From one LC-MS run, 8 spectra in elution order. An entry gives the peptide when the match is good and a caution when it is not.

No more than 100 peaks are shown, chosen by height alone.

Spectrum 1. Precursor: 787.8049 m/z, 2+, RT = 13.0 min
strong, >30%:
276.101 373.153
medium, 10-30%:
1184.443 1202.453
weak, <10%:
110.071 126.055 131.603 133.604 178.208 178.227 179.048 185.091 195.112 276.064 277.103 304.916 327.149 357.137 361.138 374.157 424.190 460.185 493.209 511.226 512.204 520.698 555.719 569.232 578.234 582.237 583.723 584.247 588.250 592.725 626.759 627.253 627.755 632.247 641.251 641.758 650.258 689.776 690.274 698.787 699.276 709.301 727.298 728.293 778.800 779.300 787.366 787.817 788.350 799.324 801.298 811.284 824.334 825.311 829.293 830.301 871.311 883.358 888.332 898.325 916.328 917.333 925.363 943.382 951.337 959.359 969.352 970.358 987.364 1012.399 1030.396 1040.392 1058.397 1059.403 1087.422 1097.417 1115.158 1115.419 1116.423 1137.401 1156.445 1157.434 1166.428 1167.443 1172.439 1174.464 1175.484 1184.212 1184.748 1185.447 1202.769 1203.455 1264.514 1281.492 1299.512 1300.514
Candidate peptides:
#1 GSDTDSEHSAAGSPPC[+57.0215] (0.99)
PTMs: carbamidomethylation on C16
Molecular formula: C60H91N19O29S
Explained intensity: 87%
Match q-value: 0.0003
Measured neutral mass: 1573.595 Da
Ion assignments:
179.048: y1
276.101: y2
373.153: y3
460.185: y4
361.138: b4
829.293: b8
916.328: b9
987.364: b10
1058.397: b11
1115.419: b12
1202.453: b13
1299.512: b14
650.258: b14++
698.787: b15++
811.284: b8-H2O
969.352: b10-H2O
1040.392: b11-H2O
520.698: b11-H2O++
1097.417: b12-H2O
1184.443: b13-H2O
592.725: b13-H2O++
1281.492: b14-H2O
689.776: b15-H2O++
801.298: a8
888.332: a9
959.359: a10
1030.396: a11
1087.422: a12
1174.464: a13
778.800: prec-H2O++
185.091: internal SP
195.112: internal PP
110.071: imm. H
277.103: y2 13C
374.157: y3 13C
690.274: b15-H2O++ 13C
779.300: prec-H2O++ 13C
830.301: b8 13C
917.333: b9 13C
970.358: b10-H2O 13C
1059.403: b11 13C
1116.423: b12 13C
1175.484: a13 13C
1185.447: b13-H2O 13C
1203.455: b13 13C
1300.514: b14 13C

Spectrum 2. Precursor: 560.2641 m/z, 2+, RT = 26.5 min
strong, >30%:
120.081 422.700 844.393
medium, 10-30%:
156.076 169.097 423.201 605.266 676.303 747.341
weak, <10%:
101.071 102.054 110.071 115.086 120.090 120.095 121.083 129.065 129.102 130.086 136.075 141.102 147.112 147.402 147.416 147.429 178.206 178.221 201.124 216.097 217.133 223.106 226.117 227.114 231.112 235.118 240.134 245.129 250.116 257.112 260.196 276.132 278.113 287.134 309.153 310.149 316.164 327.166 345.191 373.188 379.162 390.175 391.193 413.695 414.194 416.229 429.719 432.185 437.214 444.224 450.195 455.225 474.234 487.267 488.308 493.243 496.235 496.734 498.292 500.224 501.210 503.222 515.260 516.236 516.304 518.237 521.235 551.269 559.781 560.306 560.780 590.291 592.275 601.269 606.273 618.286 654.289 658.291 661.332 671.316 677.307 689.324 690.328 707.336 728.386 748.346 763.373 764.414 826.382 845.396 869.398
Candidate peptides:
#1 AGFPAASQYAH (0.99)
PTMs: none
Molecular formula: C51H70N14O15
Explained intensity: 84%
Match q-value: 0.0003
Measured neutral mass: 1118.514 Da
Ion assignments:
156.076: y1
227.114: y2
390.175: y3
518.237: y4
605.266: y5
676.303: y6
747.341: y7
844.393: y8
422.700: y8++
496.235: y9++
129.065: b2
276.132: b3
373.188: b4
444.224: b5
515.260: b6
500.224: y4-H2O
501.210: y4-NH3
658.291: y6-H2O
826.382: y8-H2O
413.695: y8-H2O++
516.236: y10-NH3++
101.071: a2
345.191: a4
416.229: a5
487.267: a6
141.102: internal PA-CO
169.097: internal PA
216.097: internal SQ
217.133: internal FP-CO
240.134: internal PAA
245.129: internal FP
287.134: internal ASQ
316.164: internal FPA
327.166: internal PAAS
379.162: internal SQY
450.195: internal ASQY
455.225: internal PAASQ
618.286: internal PAASQY
110.071: imm. H
120.081: imm. F
136.075: imm. Y
121.083: imm. F 13C
414.194: y8-H2O++ 13C
423.201: y8++ 13C
496.734: y9++ 13C
606.273: y5 13C
677.307: y6 13C
748.346: y7 13C
845.396: y8 13C

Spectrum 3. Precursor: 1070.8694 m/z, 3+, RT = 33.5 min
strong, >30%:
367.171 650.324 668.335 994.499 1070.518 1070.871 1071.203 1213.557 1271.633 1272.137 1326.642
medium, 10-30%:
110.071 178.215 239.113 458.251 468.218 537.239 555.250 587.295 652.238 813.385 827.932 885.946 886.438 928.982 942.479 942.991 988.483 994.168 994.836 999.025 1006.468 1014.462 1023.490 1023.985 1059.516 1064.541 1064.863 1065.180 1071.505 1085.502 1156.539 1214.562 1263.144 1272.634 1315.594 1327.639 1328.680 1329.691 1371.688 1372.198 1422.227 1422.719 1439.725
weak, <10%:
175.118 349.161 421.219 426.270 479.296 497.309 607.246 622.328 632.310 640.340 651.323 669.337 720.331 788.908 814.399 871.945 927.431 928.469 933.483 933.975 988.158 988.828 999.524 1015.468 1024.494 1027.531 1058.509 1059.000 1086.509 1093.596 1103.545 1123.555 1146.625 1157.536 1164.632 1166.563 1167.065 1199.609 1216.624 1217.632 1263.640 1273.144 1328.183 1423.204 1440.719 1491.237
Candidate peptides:
#1 TQHTSLPLSKAPENEHLLGAASNPEEPWR selected as M+1 (0.90)
PTMs: none
Molecular formula: C140H217N41O46
Explained intensity: 71%
Measured neutral mass: 3209.586 Da (M+1 peak)
Ion assignments:
175.118: y1
458.251: y3
587.295: y4
813.385: y6
927.431: y7
1014.462: y8
1085.502: y9
1156.539: y10
1213.557: y11
1326.642: y12
1439.725: y13
788.908: y14++
1023.490: y18++
1166.563: y21++
1271.633: y23++
1328.183: y24++
1371.688: y25++
1422.227: y26++
994.168: y27+++
367.171: b3
468.218: b4
555.250: b5
668.335: b6
1093.596: b10
1164.632: b11
885.946: b16++
942.479: b17++
999.025: b18++
1027.531: b19++
349.161: b3-H2O
537.239: b5-H2O
650.324: b6-H2O
1146.625: b11-H2O
933.483: b17-H2O++
640.340: a6
1064.541: prec-H2O+++
239.113: internal HT
426.270: internal PLSK
497.309: internal PLSKA
607.246: internal PENEH
720.331: internal PENEHL
110.071: imm. H
651.323: b6-H2O 13C
669.337: b6 13C
814.399: y6 13C
886.438: b16++ 13C
933.975: b17-H2O++ 13C
942.991: b17++ 13C
994.499: y27+++ 13C
994.836: y27+++ 13C2
999.524: b18++ 13C
1015.468: y8 13C
1023.985: y18++ 13C
1024.494: y18++ 13C2
1064.863: prec-H2O+++ 13C
1065.180: prec-H2O+++ 13C2
1086.509: y9 13C
1157.536: y10 13C
1167.065: y21++ 13C
1214.562: y11 13C
1272.137: y23++ 13C
1272.634: y23++ 13C2
1273.144: y23++ 13C3
1327.639: y12 13C
1328.680: y24++ 13C
1372.198: y25++ 13C
1422.719: y26++ 13C
1423.204: y26++ 13C2
1440.719: y13 13C

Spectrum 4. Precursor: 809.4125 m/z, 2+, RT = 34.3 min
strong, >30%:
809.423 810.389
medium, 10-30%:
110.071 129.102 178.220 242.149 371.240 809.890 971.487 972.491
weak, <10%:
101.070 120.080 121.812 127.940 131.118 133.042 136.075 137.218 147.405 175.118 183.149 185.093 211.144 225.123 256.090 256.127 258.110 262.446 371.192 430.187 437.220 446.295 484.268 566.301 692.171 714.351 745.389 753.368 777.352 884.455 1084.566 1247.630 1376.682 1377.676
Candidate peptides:
#1 LQEYLSGINNDPVR (0.99)
PTMs: none
Molecular formula: C70H112N20O24
Explained intensity: 54%
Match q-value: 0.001
Measured neutral mass: 1616.810 Da
Ion assignments:
175.118: y1
371.240: y3
714.351: y6
884.455: y8
971.487: y9
1084.566: y10
1376.682: y12
242.149: b2
371.192: b3
225.123: b2-NH3
809.423: prec++
258.110: internal QE
101.070: imm. Q
136.075: imm. Y
972.491: y9 13C
1377.676: y12 13C

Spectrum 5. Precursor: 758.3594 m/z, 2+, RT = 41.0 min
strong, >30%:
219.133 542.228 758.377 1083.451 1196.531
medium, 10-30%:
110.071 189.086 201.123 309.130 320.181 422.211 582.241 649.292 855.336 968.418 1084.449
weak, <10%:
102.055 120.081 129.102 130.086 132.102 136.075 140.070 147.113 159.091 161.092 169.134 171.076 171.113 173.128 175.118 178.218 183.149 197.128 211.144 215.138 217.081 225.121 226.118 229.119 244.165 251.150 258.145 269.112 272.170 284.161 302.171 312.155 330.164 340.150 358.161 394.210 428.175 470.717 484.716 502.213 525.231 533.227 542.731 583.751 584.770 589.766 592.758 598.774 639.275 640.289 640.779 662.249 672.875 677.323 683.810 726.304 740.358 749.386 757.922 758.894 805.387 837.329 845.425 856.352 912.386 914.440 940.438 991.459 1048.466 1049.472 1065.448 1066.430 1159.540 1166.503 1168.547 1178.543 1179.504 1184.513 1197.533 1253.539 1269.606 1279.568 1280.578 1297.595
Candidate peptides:
#1 GNHLC[+57.0215]GSELDITSL (0.99)
PTMs: carbamidomethylation on C5
Molecular formula: C62H102N18O24S
Explained intensity: 66%
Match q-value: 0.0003
Measured neutral mass: 1514.704 Da
Ion assignments:
132.102: y1
219.133: y2
320.181: y3
309.130: b3
422.211: b4
582.241: b5
639.275: b6
726.304: b7
855.336: b8
428.175: b8++
968.418: b9
484.716: b9++
1083.451: b10
542.228: b10++
1196.531: b11
598.774: b11++
1297.595: b12
649.292: b12++
201.123: y2-H2O
302.171: y3-H2O
837.329: b8-H2O
1065.448: b10-H2O
1066.430: b10-NH3
533.227: b10-H2O++
1178.543: b11-H2O
1179.504: b11-NH3
589.766: b11-H2O++
1279.568: b12-H2O
640.289: b12-H2O++
640.779: b12-NH3++
683.810: b13-H2O++
940.438: a9
1168.547: a11
161.092: internal TS-CO
171.076: internal TS-H2O
189.086: internal TS
197.128: internal IT-H2O
215.138: internal IT
217.081: internal SE
229.119: internal LD
251.150: internal HL
312.155: internal SEL-H2O
330.164: internal SEL
340.150: internal ELD-H2O
358.161: internal ELD
102.055: imm. E
110.071: imm. H
542.731: b10++ 13C
856.352: b8 13C
1084.449: b10 13C
1197.533: b11 13C
1280.578: b12-H2O 13C

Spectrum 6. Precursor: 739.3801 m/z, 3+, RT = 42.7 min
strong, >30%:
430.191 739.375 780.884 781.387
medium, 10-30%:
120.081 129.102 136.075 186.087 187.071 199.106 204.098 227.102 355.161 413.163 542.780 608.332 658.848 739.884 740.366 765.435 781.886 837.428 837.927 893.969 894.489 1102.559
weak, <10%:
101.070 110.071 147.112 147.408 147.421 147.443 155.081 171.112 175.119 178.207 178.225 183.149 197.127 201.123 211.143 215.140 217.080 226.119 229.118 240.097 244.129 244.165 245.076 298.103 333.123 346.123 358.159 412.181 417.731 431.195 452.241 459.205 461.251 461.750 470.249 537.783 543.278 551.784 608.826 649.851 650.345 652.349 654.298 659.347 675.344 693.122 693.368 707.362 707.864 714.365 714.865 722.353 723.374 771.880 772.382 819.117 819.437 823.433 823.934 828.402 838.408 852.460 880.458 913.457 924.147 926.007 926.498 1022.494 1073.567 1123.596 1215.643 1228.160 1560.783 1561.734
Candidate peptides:
#1 TARHSVLSSYLTEDILPEQG (0.99)
PTMs: none
Molecular formula: C96H154N26O34
Explained intensity: 75%
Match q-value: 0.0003
Measured neutral mass: 2215.118 Da
Ion assignments:
204.098: y2
430.191: y4
652.349: b6
765.435: b7
852.460: b8
470.249: b9++
1102.559: b10
551.784: b10++
1215.643: b11
608.332: b11++
658.848: b12++
723.374: b13++
780.884: b14++
837.428: b15++
893.969: b16++
186.087: y2-H2O
187.071: y2-NH3
412.181: y4-H2O
413.163: y4-NH3
155.081: b2-H2O
417.731: b8-H2O++
461.251: b9-H2O++
542.780: b10-H2O++
649.851: b12-H2O++
650.345: b12-NH3++
714.365: b13-H2O++
771.880: b14-H2O++
739.375: prec+++
183.149: internal LP-CO
197.127: internal LT-H2O
199.106: internal PE-CO
201.123: internal LS
211.143: internal LP
215.140: internal LT
217.080: internal ED-CO
227.102: internal PE
229.118: internal DI
245.076: internal ED
346.123: internal TED
355.161: internal PEQ
358.159: internal EDI
452.241: internal ARHS
459.205: internal LTED
101.070: imm. Q
110.071: imm. H
136.075: imm. Y
431.195: y4 13C
461.750: b9-H2O++ 13C
543.278: b10-H2O++ 13C
608.826: b11++ 13C
659.347: b12++ 13C
714.865: b13-H2O++ 13C
772.382: b14-H2O++ 13C
781.387: b14++ 13C
781.886: b14++ 13C2
837.927: b15++ 13C

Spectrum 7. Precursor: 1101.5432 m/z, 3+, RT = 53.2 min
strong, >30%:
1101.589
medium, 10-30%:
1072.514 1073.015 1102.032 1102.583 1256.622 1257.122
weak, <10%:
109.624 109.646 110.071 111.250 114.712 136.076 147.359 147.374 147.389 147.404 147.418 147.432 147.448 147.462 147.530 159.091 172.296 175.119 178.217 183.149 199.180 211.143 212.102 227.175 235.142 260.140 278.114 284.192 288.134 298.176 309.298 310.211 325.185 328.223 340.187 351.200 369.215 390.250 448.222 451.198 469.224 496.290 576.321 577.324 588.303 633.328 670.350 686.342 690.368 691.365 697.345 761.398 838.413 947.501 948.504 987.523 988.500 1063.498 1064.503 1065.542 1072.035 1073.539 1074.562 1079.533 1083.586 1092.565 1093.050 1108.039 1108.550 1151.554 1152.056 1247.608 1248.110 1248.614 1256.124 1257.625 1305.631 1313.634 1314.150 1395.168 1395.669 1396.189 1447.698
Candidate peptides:
#1 LITWYNPLSAPELELDQ[+0.9840]AGENSVANWRSK (0.80)
#2 LITWYNPLSAPELELDQAGEN[+0.9840]SVANWRSK (0.05)
Localization is not certain.
Measured neutral mass: 3301.608 Da
Ion assignments under the best match:
390.250: y3
576.321: y4
690.368: y5
761.398: y6
947.501: y8
1247.608: y11
1447.698: y13
838.413: y15++
1072.514: y19++
1108.039: y20++
1151.554: y21++
1313.634: y24++
1395.168: y25++
227.175: b2
328.223: b3
1063.498: y19-H2O++
1248.110: y23-NH3++
310.211: b3-H2O
496.290: b4-H2O
199.180: a2
183.149: internal PL-CO
211.143: internal PL
212.102: internal NP
260.140: internal TW-CO
278.114: internal YN
288.134: internal TW
298.176: internal PLS
325.185: internal NPL
340.187: internal PEL
369.215: internal PLSA
451.198: internal TWY
469.224: internal PELE
697.345: internal PELELD
136.076: imm. Y
159.091: imm. W
577.324: y4 13C
948.504: y8 13C
1073.015: y19++ 13C
1108.550: y20++ 13C
1152.056: y21++ 13C
1248.614: y23-NH3++ 13C
1314.150: y24++ 13C
1395.669: y25++ 13C
1396.189: y25++ 13C2

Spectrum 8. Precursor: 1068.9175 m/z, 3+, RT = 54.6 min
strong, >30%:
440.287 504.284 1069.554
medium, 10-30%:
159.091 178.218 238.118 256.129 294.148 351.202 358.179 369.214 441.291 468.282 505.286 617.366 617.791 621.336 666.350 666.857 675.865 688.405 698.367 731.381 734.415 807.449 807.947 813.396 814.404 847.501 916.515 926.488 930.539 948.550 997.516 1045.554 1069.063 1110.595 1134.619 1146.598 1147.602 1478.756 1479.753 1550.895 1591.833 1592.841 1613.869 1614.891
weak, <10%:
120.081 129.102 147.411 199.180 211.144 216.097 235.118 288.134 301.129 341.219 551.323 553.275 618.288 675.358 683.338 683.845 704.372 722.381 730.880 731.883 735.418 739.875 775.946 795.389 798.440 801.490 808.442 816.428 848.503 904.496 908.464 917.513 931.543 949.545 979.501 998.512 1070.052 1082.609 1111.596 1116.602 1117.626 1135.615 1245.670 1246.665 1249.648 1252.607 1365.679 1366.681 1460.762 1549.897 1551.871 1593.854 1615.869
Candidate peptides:
#1 LPHSSVLTWNTEIPGITLVTEDIALPLM[+15.9949]K (0.99)
PTMs: oxidation on M28
Molecular formula: C146H238N34O44S
Explained intensity: 41%
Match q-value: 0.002
Measured neutral mass: 3203.731 Da
Ion assignments:
294.148: y2
504.284: y4
617.366: y5
688.405: y6
801.490: y7
916.515: y8
1045.554: y9
1146.598: y10
1245.670: y11
211.144: b2
621.336: b6
734.415: b7
1365.679: b12
683.338: b12++
1478.756: b13
739.875: b13++
129.102: y1-H2O
440.287: y4-CH4SO
1082.609: y10-CH4SO
1460.762: b13-H2O
730.880: b13-H2O++
731.381: b13-NH3++
358.179: internal PLM[+15.9949]
369.214: internal PGIT
159.091: imm. W
441.291: y4-CH4SO 13C
505.286: y4 13C
683.845: b12++ 13C
731.883: b13-NH3++ 13C
735.418: b7 13C
917.513: y8 13C
1147.602: y10 13C
1246.665: y11 13C
1366.681: b12 13C
1479.753: b13 13C

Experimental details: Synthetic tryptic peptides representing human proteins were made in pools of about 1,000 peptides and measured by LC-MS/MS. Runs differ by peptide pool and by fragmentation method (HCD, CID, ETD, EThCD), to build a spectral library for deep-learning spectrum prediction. Sample conditions: run type: standard; material: synthetic tryptic peptide pool. MS instrument: Orbitrap Fusion ETD | fragmentation: HCD. No biological sample was used; the peptides were synthesised.